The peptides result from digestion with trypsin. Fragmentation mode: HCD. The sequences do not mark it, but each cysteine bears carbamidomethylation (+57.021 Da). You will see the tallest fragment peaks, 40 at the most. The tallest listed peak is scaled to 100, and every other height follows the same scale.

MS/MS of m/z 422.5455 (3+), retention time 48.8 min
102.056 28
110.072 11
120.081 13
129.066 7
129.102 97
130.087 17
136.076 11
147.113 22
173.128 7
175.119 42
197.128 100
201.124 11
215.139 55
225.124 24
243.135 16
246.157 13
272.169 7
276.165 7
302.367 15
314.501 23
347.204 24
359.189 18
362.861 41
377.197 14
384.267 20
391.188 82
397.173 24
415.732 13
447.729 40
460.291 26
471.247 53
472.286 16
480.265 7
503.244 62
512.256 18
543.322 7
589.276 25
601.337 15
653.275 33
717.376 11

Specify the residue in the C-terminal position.
It is arginine (R).

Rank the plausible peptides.
ELEIKEM[Oxidation]MAR, probability 0.95

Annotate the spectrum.
y1 = 175.119, y2 = 246.157, y3 = 377.197, y5 = 653.275, y6(2+) = 391.188, y7(2+) = 447.729, y8(2+) = 512.256, b2 = 243.135, y3-H2O = 359.189, y5-CH4SO = 589.276, y6-CH4SO = 717.376, y7-CH4SO(2+) = 415.732, y8-H2O(2+) = 503.244, b2-H2O = 225.124, a1 = 102.056, a2 = 215.139

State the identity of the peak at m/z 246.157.
The signal at m/z 246.157 is annotated y2: the last 2 residues (AR), charge 1+.

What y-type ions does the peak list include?
y1, y2, y3, y5, y6, y7 and y8.

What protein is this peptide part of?
Rho-associated protein kinase 2 (ROCK2, O75116), residues 947 to 956.